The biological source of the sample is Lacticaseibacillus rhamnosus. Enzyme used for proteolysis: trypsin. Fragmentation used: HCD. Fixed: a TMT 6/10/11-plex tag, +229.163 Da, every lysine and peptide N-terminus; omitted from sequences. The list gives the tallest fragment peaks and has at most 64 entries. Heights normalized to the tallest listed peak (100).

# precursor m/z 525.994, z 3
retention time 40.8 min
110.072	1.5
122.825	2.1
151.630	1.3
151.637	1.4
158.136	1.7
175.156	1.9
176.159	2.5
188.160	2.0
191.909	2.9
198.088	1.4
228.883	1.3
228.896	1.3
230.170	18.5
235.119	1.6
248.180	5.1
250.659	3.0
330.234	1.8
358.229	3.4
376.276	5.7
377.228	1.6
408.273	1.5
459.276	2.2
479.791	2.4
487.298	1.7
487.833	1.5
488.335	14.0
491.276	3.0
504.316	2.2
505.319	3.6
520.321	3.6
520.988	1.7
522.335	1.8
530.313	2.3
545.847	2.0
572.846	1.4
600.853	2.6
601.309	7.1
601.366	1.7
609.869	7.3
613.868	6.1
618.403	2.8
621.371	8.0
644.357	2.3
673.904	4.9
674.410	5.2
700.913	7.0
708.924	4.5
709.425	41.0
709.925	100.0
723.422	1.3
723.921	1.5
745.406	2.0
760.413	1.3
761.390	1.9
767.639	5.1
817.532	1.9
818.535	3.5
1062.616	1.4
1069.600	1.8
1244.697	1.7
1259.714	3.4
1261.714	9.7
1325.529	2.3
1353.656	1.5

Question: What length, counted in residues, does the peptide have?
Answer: The peptide is 7 residues long.

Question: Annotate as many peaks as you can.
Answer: y1+ = 376.276, y2+ = 505.319, y3+ = 618.403, y4++ = 488.335, y5++ = 545.847, b1+ = 358.229, b3+ = 601.309, b4++ = 479.791, b6++ = 600.853, a1+ = 330.234, parent-NH3+++ = 520.321, tag ion = 230.170

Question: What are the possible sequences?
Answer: QQDKLEK, almost certain

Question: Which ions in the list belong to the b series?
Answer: b1, b3, b4 and b6.

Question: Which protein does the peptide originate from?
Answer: Small ribosomal subunit protein uS2 (rpsB, A0A2A5L7A9), residues 140 to 146.